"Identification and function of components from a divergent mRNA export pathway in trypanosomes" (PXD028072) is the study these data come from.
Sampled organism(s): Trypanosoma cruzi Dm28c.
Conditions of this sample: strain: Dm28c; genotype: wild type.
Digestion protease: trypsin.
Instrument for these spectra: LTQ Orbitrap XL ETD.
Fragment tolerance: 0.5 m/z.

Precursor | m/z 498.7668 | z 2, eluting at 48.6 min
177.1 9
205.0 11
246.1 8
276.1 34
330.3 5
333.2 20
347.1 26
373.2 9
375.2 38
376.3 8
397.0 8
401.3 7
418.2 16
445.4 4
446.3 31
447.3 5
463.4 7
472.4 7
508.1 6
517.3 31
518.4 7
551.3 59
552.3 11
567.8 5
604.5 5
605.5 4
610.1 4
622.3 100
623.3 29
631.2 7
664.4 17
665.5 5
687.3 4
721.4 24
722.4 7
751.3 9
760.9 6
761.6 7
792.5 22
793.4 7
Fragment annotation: a(2) = 177.1, b(2) = 205.0, y(2) = 246.1, b(3) = 276.1, y(3) = 333.2, a(4) = 347.1, b(4) = 375.2, b(4) isotope = 376.3, a(5) = 418.2, b(5) = 446.3, b(5) isotope = 447.3, b(6) = 517.3, b(6) isotope = 518.4, y(5) = 551.3, y(5) isotope = 552.3, y(6) = 622.3, y(6) isotope = 623.3, b(7) = 664.4, b(7) isotope = 665.5, y(7) = 721.4, y(7) isotope = 722.4, b(8) = 751.3, y(8) = 792.5, y(8) isotope = 793.4
Call: GFAVAAFSAR 99%
Modifications: none
Calculated mass: 995.5189 Da
Matched intensity: 85%
Protein match: Flagellum-adhesion glycoprotein (TCDM_03244, V5BP43)
Residues: 388-397
Observed mass: 995.519 Da
Order taken from the database: G1-F2, A9-R10